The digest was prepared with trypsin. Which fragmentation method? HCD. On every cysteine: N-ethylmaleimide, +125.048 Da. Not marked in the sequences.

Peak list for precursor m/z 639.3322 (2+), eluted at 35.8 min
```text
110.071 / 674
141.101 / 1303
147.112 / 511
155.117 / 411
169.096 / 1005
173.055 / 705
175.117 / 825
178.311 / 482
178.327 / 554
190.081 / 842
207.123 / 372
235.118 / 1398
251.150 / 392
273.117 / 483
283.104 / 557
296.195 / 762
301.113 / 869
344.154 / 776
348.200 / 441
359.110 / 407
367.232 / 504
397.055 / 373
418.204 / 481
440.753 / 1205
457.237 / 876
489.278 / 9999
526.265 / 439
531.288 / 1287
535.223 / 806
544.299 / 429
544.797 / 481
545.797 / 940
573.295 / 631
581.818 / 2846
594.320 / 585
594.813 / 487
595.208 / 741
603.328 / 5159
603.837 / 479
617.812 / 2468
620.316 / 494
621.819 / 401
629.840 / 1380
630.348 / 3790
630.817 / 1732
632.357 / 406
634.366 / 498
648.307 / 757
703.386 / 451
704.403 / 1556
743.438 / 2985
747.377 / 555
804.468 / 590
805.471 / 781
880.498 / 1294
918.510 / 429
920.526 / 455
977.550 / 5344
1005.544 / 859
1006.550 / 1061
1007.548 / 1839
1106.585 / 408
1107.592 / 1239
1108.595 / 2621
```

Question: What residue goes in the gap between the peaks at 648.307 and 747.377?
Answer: Delta = 99.070; match: valine (V) (residue mass 99.068).

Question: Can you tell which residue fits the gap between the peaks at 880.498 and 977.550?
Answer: The spacing comes out at 97.052. That corresponds to proline (P), residue mass 97.053.

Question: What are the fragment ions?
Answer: 175.117 [y1 +R], 418.204 [y3 +NE], 531.288 [y4 +L], 630.348 [y5 +V], 743.438 [y6 +I], 880.498 [y7 +H], 440.753 [y7 2+], 977.550 [y8 +P], 489.278 [y8 2+], 581.818 [y10 2+ +GQ], 173.055 [b2 +DG], 301.113 [b3 +Q], 535.223 [b5 +PH], 648.307 [b6 +I], 747.377 [b7 +V], 544.299 [y9-H2O 2+], 544.797 [y9-NH3 2+], 283.104 [b3-H2O], 273.117 [a3], 620.316 [a6], 630.817 [precursor-NH3 2+], 207.123 [int PH-CO], 235.118 [int PH], 251.150 [int HI], 348.200 [int PHI], 110.071 [imm(H)]

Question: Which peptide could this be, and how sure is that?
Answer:
  DGQPHIVLNER, 0.99

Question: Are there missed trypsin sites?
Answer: There are none.

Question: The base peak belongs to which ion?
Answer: Assignment for m/z 489.278: y8 2+, i.e. the last 8 residues (PHIVLNER), charge 2+.